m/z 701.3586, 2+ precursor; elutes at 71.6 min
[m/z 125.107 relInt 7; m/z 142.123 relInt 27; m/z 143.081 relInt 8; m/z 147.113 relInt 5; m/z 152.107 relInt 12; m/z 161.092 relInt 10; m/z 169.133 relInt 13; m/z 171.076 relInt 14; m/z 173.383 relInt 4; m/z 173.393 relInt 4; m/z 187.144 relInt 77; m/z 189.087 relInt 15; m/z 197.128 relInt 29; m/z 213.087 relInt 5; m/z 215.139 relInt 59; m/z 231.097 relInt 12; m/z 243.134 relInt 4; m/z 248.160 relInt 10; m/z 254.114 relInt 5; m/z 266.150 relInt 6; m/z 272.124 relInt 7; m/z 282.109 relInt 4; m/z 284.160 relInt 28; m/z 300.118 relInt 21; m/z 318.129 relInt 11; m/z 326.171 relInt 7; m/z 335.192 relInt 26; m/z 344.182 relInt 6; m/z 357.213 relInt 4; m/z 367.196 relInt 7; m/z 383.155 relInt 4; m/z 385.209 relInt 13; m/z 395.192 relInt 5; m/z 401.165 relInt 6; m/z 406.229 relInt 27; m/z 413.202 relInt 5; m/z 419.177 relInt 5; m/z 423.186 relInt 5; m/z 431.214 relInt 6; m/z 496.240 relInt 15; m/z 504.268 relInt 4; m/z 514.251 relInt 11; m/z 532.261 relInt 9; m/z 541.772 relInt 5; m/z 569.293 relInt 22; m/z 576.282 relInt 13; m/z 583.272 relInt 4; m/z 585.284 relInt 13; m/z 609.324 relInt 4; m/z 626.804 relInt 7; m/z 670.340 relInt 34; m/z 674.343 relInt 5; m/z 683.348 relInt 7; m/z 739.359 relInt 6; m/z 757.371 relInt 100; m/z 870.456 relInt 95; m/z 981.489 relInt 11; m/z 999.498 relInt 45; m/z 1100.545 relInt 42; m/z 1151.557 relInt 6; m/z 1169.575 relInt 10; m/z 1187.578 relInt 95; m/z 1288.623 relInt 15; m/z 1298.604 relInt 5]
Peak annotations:
* 757.371 = y7
* 1187.578 = y11
* 870.456 = y8
* 187.144 = a2
* 215.139 = b2
* 999.498 = y9
* 1100.545 = y10
* 670.340 = y6
* 197.128 = b2-H2O
* 284.160 = b3-H2O
* 406.229 = y4
* 335.192 = y3
* 569.293 = y5
* 300.118 = internal STE-H2O
* 189.087 = internal TS
* 1288.623 = y12
* 171.076 = internal TS-H2O
* 385.209 = b4-H2O
* 585.284 = y11-H2O++
* 231.097 = internal TE
* 318.129 = internal STE
* 981.489 = y9-H2O
* 514.251 = b5-H2O
* 248.160 = y2
* 161.092 = internal TS-CO
* 1169.575 = y11-H2O
* 532.261 = b5
* 326.171 = internal TEL-H2O
* 431.214 = internal STEL
* 344.182 = internal TEL
* 739.359 = y7-H2O
* 147.113 = y1
* 419.177 = internal TSTE
* 541.772 = y10-H2O++
* 213.087 = internal TE-H2O
* 423.186 = internal STYA
* 243.134 = internal EL
* 504.268 = a5
Putative IDs: {"LTSTELSTYASTK": "99%"}
Mods: none
Formula: C60H100N14O24
Intensity explained: 82%

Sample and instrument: Proteins were subjected to digestion with trypsin. Acquisition: HCD on Orbitrap Fusion.